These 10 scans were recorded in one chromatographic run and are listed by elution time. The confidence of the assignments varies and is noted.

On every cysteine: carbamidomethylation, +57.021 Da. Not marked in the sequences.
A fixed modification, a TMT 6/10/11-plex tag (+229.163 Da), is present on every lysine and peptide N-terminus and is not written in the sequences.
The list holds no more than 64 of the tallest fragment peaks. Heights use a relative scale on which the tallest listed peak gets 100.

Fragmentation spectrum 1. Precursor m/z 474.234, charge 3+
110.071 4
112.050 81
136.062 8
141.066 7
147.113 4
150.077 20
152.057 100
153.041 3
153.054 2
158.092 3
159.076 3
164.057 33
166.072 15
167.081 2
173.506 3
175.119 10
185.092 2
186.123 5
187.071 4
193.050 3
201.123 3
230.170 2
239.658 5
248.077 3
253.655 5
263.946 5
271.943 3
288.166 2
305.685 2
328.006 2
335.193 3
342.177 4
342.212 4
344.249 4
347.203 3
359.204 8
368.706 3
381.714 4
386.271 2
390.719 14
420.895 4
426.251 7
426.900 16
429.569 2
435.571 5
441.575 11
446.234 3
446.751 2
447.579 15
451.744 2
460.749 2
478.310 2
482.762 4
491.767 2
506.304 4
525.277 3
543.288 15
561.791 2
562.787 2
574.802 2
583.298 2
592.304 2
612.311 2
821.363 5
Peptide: RHSTS(+79.97)PSPSR
Confidence in the match: 75%
Could also be: RHST(+79.97)SPSPSR 20%
Neutral mass: 1419.680 Da
Ion assignments for the first candidate: 175.119 is y1; 359.204 is y3; 446.234 is y4; 543.288 is y5; 386.271 is b1; 305.685 is b3++; 158.092 is y1-NH3; 342.177 is y3-NH3; 525.277 is y5-H2O; 612.311 is y6-H3PO4; 506.304 is b2-NH3; 253.655 is b2-NH3++; 347.203 is b4-H2O++; 390.719 is b5-H3PO4++; 482.762 is b7-H3PO4++; 574.802 is b9-H3PO4++; 441.575 is precursor-H3PO4+++; 110.071 is immonium H; 230.170 is tag ion

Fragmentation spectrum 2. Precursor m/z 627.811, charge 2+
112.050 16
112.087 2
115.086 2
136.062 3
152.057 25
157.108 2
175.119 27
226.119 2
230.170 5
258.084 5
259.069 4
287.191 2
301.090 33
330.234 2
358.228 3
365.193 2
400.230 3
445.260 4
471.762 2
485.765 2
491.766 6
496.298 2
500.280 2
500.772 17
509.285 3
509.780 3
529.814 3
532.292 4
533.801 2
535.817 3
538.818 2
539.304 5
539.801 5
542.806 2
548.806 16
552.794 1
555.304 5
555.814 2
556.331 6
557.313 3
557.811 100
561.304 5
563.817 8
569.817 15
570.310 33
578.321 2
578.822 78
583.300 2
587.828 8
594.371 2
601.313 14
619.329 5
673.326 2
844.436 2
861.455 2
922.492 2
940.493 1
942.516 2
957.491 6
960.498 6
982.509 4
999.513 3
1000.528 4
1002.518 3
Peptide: GASSS(+79.97)PQRR
Confidence in the match: 98%
Could also be: none close
Monoisotopic mass: 1253.6081 Da
Matched intensity: 29%
Bonds covered: 6 of 8
Neutral mass: 1253.607 Da
Ion assignments: 175.119 is y1; 556.331 is y4; 287.191 is b1; 358.228 is b2; 445.260 is b3; 532.292 is b4; 157.108 is y1-H2O; 539.304 is y4-NH3; 601.313 is b5-H3PO4; 491.766 is b8-H3PO4++; 330.234 is a2; 578.822 is precursor-H3PO4++; 112.087 is immonium R-NH3; 230.170 is tag ion

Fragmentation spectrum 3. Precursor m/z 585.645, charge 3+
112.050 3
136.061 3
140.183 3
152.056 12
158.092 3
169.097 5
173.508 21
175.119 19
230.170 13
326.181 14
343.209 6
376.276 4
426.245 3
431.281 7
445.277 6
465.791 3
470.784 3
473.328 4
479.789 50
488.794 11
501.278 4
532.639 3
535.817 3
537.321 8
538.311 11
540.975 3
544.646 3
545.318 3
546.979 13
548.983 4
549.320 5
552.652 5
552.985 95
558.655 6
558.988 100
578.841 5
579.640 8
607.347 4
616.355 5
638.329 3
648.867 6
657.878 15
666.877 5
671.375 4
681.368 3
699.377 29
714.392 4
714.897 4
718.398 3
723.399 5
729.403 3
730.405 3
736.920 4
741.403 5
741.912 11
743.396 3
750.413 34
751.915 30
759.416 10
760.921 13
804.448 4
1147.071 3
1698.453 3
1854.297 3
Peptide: SQSKS(+79.97)PTGTPAR
Confidence in the match: 95%
Could also be: none close
Monoisotopic mass: 1753.9130 Da
Matched intensity: 41%
Bonds covered: 4 of 11
Neutral mass: 1753.913 Da
Ion assignments: 175.119 is y1; 343.209 is y3; 501.278 is y5; 699.377 is y7; 158.092 is y1-NH3; 326.181 is y3-NH3; 426.245 is y4-H2O; 681.368 is y7-H2O; 479.789 is b5-H3PO4++; 578.841 is b7-H3PO4++; 607.347 is b8-H3PO4++; 657.878 is b9-H3PO4++; 741.912 is b11-H3PO4++; 552.985 is precursor-H3PO4+++; 579.640 is precursor-H2O+++; 230.170 is tag ion

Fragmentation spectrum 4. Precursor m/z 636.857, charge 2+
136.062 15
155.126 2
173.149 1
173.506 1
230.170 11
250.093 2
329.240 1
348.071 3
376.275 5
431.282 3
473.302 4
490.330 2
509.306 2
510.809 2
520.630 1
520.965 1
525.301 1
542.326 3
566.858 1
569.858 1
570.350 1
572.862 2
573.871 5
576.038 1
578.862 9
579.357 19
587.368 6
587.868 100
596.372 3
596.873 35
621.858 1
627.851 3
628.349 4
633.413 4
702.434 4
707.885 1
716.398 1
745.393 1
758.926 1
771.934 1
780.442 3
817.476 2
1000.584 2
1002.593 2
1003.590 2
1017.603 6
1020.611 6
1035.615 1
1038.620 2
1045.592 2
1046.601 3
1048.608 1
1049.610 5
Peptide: SRS(+79.97)GSIK
Confidence in the match: 90%
Could also be: SRSGS(+79.97)IK 5%
Monoisotopic mass: 1271.7004 Da
Matched intensity: 46%
Bonds covered: 3 of 6
Neutral mass: 1271.699 Da
Ion assignments for the first candidate: 376.275 is y1; 633.413 is y4; 473.302 is b2; 702.434 is y5-H3PO4; 542.326 is b3-H3PO4; 587.868 is precursor-H3PO4++; 627.851 is precursor-H2O++; 628.349 is precursor-NH3++; 230.170 is tag ion

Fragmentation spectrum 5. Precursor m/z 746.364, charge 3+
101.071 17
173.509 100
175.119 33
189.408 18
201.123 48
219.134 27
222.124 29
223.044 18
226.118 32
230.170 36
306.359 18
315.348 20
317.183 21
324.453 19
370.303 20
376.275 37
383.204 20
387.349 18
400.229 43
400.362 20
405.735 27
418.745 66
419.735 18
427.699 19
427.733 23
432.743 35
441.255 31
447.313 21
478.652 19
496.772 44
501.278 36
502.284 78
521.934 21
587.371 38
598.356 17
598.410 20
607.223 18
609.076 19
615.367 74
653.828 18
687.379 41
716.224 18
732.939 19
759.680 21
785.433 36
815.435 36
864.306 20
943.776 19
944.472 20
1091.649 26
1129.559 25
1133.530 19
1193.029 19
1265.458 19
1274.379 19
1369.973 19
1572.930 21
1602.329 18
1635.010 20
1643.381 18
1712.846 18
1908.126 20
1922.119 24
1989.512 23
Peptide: QGSITS(+79.97)PQANEQSVTPQR
Confidence in the match: 55%
Could also be: QGSIT(+79.97)SPQANEQSVTPQR 45%
Neutral mass: 2236.070 Da
Ion assignments for the first candidate: 175.119 is y1; 400.229 is y3; 501.278 is y4; 687.379 is y6; 815.435 is y7; 944.472 is y8; 1129.559 is y10; 502.284 is b3; 615.367 is b4; 383.204 is y3-NH3; 785.433 is b6-H3PO4; 587.371 is a4; 101.071 is immonium Q; 230.170 is tag ion

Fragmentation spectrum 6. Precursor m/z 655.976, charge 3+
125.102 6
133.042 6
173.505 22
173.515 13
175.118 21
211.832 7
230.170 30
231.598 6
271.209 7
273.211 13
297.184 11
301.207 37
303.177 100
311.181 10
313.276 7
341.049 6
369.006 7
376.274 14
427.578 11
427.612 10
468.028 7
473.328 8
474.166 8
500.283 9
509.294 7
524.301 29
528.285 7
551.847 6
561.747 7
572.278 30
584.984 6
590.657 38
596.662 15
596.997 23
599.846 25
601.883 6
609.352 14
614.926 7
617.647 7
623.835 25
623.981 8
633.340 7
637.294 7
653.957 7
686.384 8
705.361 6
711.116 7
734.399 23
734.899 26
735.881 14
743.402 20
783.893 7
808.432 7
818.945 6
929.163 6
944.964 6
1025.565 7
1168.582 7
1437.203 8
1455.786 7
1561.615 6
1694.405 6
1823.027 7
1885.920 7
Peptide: APGS(+79.97)PAAPRIS(+79.97)PGDQR
Confidence in the match: 90%
Could also be: none close
Monoisotopic mass: 1964.9073 Da
Matched intensity: 33%
Bonds covered: 4 of 15
Neutral mass: 1964.906 Da
Ion assignments: 175.118 is y1; 303.177 is y2; 572.278 is y5; 301.207 is b1; 623.835 is y12-H3PO4++; 524.301 is b4-H3PO4; 273.211 is a1; 230.170 is tag ion

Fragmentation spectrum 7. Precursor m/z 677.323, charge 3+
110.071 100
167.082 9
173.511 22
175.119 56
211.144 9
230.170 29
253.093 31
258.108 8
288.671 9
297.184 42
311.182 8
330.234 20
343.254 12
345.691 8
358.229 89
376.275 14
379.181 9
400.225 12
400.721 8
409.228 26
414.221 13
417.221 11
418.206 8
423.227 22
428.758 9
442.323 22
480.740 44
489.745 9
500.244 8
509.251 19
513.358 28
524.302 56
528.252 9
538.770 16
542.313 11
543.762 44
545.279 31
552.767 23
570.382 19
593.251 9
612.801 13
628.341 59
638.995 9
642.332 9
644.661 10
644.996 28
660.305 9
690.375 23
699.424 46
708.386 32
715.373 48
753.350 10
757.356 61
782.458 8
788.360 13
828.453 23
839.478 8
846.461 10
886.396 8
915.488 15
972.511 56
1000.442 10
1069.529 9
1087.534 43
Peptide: QPS(+79.97)PSHDGSLSPLQDR
Confidence in the match: 85%
Could also be: QPSPS(+79.97)HDGSLSPLQDR 15%
Monoisotopic mass: 2028.9469 Da
Matched intensity: 54%
Bonds covered: 10 of 15
Neutral mass: 2028.947 Da
Ion assignments for the first candidate: 175.119 is y1; 418.206 is y3; 628.341 is y5; 715.373 is y6; 828.453 is y7; 915.488 is y8; 972.511 is y9; 1087.534 is y10; 612.801 is y11++; 358.229 is b1; 1069.529 is y10-H2O; 524.302 is b3-H3PO4; 708.386 is b5-H3PO4; 423.227 is b6-H3PO4++; 480.740 is b7-H3PO4++; 509.251 is b8-H3PO4++; 552.767 is b9-H3PO4++; 330.234 is a1; 644.661 is precursor-H3PO4+++; 211.144 is int. PL; 253.093 is int. HD; 110.071 is immonium H; 230.170 is tag ion

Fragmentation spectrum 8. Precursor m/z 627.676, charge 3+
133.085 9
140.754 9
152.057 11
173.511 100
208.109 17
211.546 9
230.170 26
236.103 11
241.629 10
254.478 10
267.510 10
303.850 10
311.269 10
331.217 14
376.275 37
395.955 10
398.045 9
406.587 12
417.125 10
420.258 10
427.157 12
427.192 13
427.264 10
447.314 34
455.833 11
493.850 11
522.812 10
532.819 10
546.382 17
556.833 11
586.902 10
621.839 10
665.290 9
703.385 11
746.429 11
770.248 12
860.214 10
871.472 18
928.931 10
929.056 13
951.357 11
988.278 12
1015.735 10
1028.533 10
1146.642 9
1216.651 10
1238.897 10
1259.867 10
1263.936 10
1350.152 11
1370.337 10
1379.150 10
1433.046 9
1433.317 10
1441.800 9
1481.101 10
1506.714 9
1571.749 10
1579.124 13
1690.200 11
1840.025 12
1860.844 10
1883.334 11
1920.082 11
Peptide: TPTSSPASS(+79.97)PLVAK
Confidence in the match: 75%
Could also be: TPTSSPAS(+79.97)SPLVAK 10%
Neutral mass: 1880.006 Da
Ion assignments for the first candidate: 376.275 is y1; 447.314 is y2; 546.382 is y3; 331.217 is b1; 703.385 is b5; 871.472 is b7; 230.170 is tag ion

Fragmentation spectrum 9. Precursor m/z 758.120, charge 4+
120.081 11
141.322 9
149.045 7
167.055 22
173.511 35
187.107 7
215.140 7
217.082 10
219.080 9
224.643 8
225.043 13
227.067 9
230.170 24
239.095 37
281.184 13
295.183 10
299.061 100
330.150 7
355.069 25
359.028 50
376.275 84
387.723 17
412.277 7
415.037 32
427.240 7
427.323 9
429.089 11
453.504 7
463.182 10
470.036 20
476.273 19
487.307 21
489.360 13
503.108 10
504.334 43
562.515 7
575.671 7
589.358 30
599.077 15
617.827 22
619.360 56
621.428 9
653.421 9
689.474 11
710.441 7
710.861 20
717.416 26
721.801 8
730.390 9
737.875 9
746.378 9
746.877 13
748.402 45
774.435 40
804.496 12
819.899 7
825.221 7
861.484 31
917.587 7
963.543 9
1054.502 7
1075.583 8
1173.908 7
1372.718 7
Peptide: M(+15.99)VIQGPSS(+79.97)PQGEAM(+15.99)VTDVLEDQK
Confidence in the match: 70%
Could also be: M(+15.99)VIQGPS(+79.97)SPQGEAM(+15.99)VTDVLEDQK 15%
Neutral mass: 3028.451 Da
Ion assignments for the first candidate: 376.275 is y1; 504.334 is y2; 619.360 is y3; 748.402 is y4; 861.484 is y5; 1075.583 is y7; 476.273 is b2; 589.358 is b3; 717.416 is b4; 774.435 is b5; 487.307 is y2-NH3; 730.390 is y4-H2O; 412.277 is b2-CH4SO; 653.421 is b4-CH4SO; 710.441 is b5-CH4SO; 463.182 is int. M(+15.99)VTD; 230.170 is tag ion

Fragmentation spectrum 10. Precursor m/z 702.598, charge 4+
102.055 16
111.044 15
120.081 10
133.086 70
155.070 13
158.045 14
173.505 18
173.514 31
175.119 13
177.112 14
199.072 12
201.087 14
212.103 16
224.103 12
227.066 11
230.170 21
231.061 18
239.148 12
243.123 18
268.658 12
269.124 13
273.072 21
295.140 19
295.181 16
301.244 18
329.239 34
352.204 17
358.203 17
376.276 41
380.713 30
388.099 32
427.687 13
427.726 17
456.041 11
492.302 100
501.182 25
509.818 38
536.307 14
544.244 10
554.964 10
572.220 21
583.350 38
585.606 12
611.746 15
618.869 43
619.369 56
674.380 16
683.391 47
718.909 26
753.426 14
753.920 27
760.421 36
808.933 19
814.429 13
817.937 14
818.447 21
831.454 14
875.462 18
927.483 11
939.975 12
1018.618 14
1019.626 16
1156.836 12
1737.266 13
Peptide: VYPNGAEDES(+79.97)AEAFPLEFKR
Confidence in the match: 99%
Could also be: none close
Monoisotopic mass: 2806.3621 Da
Matched intensity: 48%
Bonds covered: 10 of 19
Neutral mass: 2806.363 Da
Ion assignments: 175.119 is y1; 1018.618 is y6; 509.818 is y6++; 583.350 is y7++; 618.869 is y8++; 683.391 is y9++; 718.909 is y10++; 329.239 is b1; 492.302 is b2; 760.421 is b5; 831.454 is b6; 674.380 is y9-H2O++; 753.426 is y11-H3PO4++; 817.937 is y12-H3PO4++; 875.462 is y13-H3PO4++; 939.975 is y14-H3PO4++; 814.429 is b6-NH3; 301.244 is a1; 269.124 is int. PNG; 102.055 is immonium E; 120.081 is immonium F; 230.170 is tag ion; 619.369 is y8++ isotope; 818.447 is y12-H3PO4++ isotope; 1019.626 is y6 isotope

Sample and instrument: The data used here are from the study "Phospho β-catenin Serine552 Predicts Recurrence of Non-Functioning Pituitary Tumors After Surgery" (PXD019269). The sample under study is from Homo sapiens. Phosphoproteomic comparison of non-functioning pituitary neuroendocrine tumours grouped as non-invasive/non-recurrent, invasive and recurrent, aiming to find phosphorylation markers of recurrence after surgery. Tumour lysates were pooled per subgroup, TMT 4-plex labelled, combined, fractionated into 12 fractions and each fraction run in duplicate. The sample: material: pituitary tumour tissue; clinical group: non-functioning pituitary tumour; extract: TiO2 phosphopeptide enrichment; tmt channels: non-invasive/non-recurrent (126), invasive (127, 129), recurrent (130); fraction: bRPLC fraction 4. The protease used was trypsin. How were the spectra acquired? On LTQ Orbitrap, using HCD.